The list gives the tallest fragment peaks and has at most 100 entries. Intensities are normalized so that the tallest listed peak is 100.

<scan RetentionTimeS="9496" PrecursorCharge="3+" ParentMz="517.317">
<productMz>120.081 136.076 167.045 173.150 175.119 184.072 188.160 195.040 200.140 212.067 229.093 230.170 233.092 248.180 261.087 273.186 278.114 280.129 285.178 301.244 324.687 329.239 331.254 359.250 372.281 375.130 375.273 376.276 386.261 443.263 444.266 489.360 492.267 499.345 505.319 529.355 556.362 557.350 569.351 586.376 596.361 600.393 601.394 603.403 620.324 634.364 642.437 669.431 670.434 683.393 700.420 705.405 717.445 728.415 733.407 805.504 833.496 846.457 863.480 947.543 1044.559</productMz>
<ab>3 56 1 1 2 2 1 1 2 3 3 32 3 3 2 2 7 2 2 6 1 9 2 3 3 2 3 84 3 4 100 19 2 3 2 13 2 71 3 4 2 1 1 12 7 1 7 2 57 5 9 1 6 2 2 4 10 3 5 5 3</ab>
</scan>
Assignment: [+229.1629]-VDILYNNIK[+229.1629] (0.99)
Calculated mass: 1548.9281 Da | Explained intensity: 85% | Source protein: FACT complex subunit SPT16 (SUPT16H, Q9Y5B9) | Taxon: Homo sapiens | Observed mass: 1548.929 Da | Order not shown by the fragments: none
Fragment ions:
| m/z | ion |
|---|---|
| 444.266 | b2 |
| 376.276 | y1 |
| 557.350 | b3 |
| 670.434 | b4 |
| 136.076 | imm(Y) |
| 230.170 | tag ion |
| 489.360 | y2 |
| 529.355 | a3 |
| 603.403 | y3 |
| 833.496 | b5 |
| 700.420 | y4-NH3 |
| 329.239 | b1 |
| 642.437 | a4 |
| 278.114 | internal-YN |
| 717.445 | y4 |
| 301.244 | a1 |
| 947.543 | b6 |
| 863.480 | y5-NH3 |
| 586.376 | y3-NH3 |
| 805.504 | a5 |
| 1044.559 | b7-NH3 |
| 229.093 | internal-NN |
| 359.250 | y1-NH3 |

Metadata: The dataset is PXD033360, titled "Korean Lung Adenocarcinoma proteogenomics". The analysed material came from Homo sapiens. The sample: material: lung tissue; clinical group: never-smoker lung adenocarcinoma without EGFR or ALK alteration; extract: tryptic peptides, high-pH reversed-phase fraction, global proteome; fraction: 19. The enzyme used for digestion was trypsin. MS instrument: Q Exactive | fragmentation: HCD.